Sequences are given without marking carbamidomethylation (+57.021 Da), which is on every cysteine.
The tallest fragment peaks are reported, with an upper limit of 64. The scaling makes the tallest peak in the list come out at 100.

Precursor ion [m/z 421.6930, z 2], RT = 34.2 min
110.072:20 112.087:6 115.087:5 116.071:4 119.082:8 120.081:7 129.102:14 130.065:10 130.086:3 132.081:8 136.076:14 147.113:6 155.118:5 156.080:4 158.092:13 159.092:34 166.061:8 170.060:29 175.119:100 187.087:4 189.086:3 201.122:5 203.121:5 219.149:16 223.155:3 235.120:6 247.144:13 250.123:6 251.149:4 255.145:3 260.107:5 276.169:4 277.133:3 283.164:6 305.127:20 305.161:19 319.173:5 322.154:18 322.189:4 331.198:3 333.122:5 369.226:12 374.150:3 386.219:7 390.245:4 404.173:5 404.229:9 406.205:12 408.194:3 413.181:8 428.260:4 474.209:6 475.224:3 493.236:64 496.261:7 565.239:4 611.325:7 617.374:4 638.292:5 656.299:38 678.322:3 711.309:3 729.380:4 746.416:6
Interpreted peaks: 112.087 imm R-NH3, 136.076 imm Y, 158.092 y1-NH3, 159.092 imm W, 175.119 y1, 319.173 y3, 322.154 a2, 406.205 y4, 413.181 parent-NH3++, 475.224 y5-H2O, 493.236 y5, 638.292 y6-H2O, 656.299 y6
What it could be:
- WYSSSGR - 0.99
Formula: C37H51N11O12
Monoisotopic mass: 841.3719 Da
Precursor mass error: -0.5 ppm
Share of listed intensity explained: 47%
Bonds covered: 5 of 6
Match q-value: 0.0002
Source protein: Solute carrier family 22 member 6 (Slc22a6, Q8VC69)
Position in protein: 268-274
Measured neutral mass: 841.371 Da

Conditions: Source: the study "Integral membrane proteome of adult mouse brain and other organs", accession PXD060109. Sample from Mus musculus. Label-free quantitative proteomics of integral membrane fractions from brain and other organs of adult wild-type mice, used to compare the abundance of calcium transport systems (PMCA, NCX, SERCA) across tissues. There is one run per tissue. Conditions of this sample: genotype: wild type; material: kidney; extract: integral membrane fraction (carbonate-extracted); time: adult. The digesting enzyme was trypsin.